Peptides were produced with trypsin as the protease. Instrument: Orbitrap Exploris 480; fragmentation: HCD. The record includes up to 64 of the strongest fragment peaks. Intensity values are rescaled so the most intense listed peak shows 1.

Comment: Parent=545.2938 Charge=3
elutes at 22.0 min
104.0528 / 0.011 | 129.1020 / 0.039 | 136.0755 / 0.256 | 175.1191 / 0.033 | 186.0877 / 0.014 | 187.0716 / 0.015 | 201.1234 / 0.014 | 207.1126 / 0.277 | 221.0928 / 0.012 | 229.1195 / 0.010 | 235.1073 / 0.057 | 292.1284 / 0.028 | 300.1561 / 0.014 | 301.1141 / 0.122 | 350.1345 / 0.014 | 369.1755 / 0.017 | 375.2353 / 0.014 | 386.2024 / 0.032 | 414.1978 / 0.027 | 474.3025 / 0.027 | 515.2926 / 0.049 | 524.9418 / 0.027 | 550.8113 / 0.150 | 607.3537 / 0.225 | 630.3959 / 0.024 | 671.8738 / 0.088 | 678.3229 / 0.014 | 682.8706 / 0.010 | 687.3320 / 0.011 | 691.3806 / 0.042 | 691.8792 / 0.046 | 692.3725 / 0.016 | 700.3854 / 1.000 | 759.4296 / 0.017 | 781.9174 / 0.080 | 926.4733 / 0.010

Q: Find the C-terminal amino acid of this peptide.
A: R, arginine.

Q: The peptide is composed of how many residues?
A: Number of residues: 15.

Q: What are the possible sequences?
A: AYGELANREGVVLSR (high)

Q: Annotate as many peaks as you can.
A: y1 (175.1191), y3 (375.2353), y4 (474.3025), y6 (630.3959), y7 (759.4296), y9^2+ (515.2926), y10^2+ (550.8113), y11^2+ (607.3537), y12^2+ (671.8738), y13^2+ (700.3854), y14^2+ (781.9174), b2 (235.1073), b3 (292.1284), y13-H2O^2+ (691.3806), a2 (207.1126), AN internal (186.0877), GE internal (187.0716), LS internal (201.1234), YG internal (221.0928), GEL internal (300.1561), YGE internal (350.1345), imm(Y) (136.0755), y13-H2O^2+ 13C (691.8792)

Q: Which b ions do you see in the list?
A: b2 and b3.

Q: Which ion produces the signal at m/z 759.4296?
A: m/z 759.4296 = y7; the last 7 residues (EGVVLSR), charge 1+.